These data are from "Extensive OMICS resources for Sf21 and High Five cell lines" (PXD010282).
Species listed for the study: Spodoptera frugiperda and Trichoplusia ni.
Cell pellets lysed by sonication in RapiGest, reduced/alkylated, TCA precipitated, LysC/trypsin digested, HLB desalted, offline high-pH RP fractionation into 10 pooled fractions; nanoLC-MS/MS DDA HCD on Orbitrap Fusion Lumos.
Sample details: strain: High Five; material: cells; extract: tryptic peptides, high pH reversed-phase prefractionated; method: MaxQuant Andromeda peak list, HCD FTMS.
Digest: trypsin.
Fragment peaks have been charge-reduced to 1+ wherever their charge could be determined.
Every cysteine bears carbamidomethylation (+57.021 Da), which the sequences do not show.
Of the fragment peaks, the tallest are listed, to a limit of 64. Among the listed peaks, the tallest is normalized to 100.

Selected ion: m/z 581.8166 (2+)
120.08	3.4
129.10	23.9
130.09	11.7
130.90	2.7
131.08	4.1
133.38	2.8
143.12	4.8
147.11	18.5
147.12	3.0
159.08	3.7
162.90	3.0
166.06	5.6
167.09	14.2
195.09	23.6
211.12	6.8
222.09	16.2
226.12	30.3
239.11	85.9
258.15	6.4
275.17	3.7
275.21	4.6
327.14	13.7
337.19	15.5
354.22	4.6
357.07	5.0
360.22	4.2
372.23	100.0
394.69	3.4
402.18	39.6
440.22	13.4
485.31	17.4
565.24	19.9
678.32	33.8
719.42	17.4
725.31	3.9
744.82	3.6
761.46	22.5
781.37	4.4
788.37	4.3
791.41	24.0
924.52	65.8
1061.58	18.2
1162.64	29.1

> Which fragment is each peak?
129.10,y1-H2O
130.09,y1-NH3
147.11,y1
211.12,a2
226.12,int. PQ
239.11,b2
258.15,y2-NH3
275.17,y2
327.14,int. YY
354.22,y3-H2O
372.23,y3
402.18,b3
440.22,int. YYI
485.31,y4
565.24,b4
678.32,b5
761.46,y6
791.41,b6
924.52,y7
1061.58,y8

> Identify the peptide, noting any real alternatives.
THYYILPQK (prob. 0.99)

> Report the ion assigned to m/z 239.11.
The peak at m/z 239.11 comes from b2, that is, the first 2 residues (TH), charge 1+.

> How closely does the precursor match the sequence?
Expected m/z 581.8164; deviation +0.3 ppm.

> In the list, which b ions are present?
b2, b3, b4, b5 and b6.

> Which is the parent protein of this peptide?
Uncharacterized protein LOC113495986 (LOC113507796, A0A7E5X040, Trichoplusia ni), residues 388 to 396.